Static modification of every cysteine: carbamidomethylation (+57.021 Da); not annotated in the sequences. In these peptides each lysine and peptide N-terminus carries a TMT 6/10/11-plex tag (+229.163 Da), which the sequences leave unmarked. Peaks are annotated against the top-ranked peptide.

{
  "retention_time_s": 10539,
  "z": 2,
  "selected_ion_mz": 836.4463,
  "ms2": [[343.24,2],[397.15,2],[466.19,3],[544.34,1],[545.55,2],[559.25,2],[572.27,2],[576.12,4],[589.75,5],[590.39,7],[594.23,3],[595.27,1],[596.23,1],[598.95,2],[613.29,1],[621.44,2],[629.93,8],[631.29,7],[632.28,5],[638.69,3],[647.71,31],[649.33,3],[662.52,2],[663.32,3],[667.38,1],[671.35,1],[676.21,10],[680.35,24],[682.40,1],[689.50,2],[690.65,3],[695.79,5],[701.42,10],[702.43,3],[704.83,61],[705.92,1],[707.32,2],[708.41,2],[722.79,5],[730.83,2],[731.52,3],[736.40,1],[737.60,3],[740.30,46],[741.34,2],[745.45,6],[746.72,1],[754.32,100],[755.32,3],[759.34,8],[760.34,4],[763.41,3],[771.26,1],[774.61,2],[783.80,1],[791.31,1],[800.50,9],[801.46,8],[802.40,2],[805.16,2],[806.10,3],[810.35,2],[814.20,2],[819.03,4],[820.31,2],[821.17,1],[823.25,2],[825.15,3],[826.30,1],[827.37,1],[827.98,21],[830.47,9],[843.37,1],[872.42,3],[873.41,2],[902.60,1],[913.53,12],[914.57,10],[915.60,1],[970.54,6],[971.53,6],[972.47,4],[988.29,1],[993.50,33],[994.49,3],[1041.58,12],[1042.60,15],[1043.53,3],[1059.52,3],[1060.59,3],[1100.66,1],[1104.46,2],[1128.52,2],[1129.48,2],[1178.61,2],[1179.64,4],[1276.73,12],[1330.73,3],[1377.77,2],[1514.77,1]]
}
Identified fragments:
631.29	y6
759.34	y8
872.42	y9
971.53	y10
701.42	b4
800.50	b5
913.53	b6
970.54	b7
1041.58	b8
1178.61	b9
647.71	b10++
676.21	b11++
704.83	b12++
754.32	b13++
1276.73	b10-NH3
760.34	y8 isotope
972.47	y10 isotope
Putative IDs:
1. ITQEVLGAHDGGVF: 0.99
Mods: only the fixed ones; Elemental formula: C72[13C]4H119N18[15N]O23; Precursor error: -3.0 ppm; Matched intensity: 46%; Bonds covered: 10 of 13; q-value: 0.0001; Species: Rattus norvegicus; Precursor neutral mass: 1670.878 Da; Cleavage: one end was not made by the enzyme

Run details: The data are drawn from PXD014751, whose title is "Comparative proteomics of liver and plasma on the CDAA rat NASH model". Biological source: Rattus norvegicus. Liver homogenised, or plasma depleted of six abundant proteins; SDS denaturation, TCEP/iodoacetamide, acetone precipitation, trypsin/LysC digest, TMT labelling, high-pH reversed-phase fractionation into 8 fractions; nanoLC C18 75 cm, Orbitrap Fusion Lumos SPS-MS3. The sample: strain: Han Wistar (RjHan:WI); time: 12 weeks on diet; diet: CDAA and CSAA animals mixed in one TMT plex. Peptides were produced with trypsin as the protease. The spectra come from Orbitrap Fusion Lumos, and fragmentation was by CID. Fragment tolerance: 0.5 m/z.